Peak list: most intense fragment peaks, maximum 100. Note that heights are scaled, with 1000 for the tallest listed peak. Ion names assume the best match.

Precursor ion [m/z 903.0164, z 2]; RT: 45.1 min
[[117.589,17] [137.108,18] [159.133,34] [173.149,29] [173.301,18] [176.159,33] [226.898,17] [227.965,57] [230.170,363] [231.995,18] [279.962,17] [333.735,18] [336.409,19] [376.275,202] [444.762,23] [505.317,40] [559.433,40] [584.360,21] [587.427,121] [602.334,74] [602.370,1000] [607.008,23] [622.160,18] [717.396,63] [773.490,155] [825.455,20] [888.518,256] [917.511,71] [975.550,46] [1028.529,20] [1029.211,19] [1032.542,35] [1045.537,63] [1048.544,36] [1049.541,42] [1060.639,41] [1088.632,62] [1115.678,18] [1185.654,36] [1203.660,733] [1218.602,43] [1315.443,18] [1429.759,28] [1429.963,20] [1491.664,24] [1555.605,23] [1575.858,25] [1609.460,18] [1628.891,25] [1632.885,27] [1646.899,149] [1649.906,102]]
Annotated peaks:
* 376.28 = y1
* 505.32 = y2
* 602.37 = y3
* 717.40 = y4
* 917.51 = y6
* 1032.54 = y7
* 1218.60 = y9
* 587.43 = b1
* 773.49 = b3
* 888.52 = b4
* 975.55 = b5
* 1088.63 = b6
* 1203.66 = b7
* 602.33 = b7++
* 1429.76 = b9
* 584.36 = y3-H2O
* 1185.65 = b7-H2O
* 559.43 = a1
* 1060.64 = a6
* 230.17 = tag ion
First choice: [TMT6plex]-K[TMT6plex]ADDSIDPEK[TMT6plex]
Certainty: 99%
Modified residues: a TMT 6/10/11-plex tag on the N-terminus, a TMT 6/10/11-plex tag on K1 and a TMT 6/10/11-plex tag on K10
Theoretical neutral mass: 1804.0187 Da
Bond coverage: 8 of 9

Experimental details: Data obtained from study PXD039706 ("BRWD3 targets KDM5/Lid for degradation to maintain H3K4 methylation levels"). Source organism: Drosophila melanogaster. 18-24 h embryos lysed in NP40 buffer; anti-HA magnetic bead IP; methanol/chloroform precipitation, trypsin digestion, TMT10plex labelling, pooled; MudPIT (C18/SCX) nanoLC-MS/MS with data-dependent HCD on Orbitrap. Digested with trypsin. MS instrument: Orbitrap Fusion | fragmentation: HCD.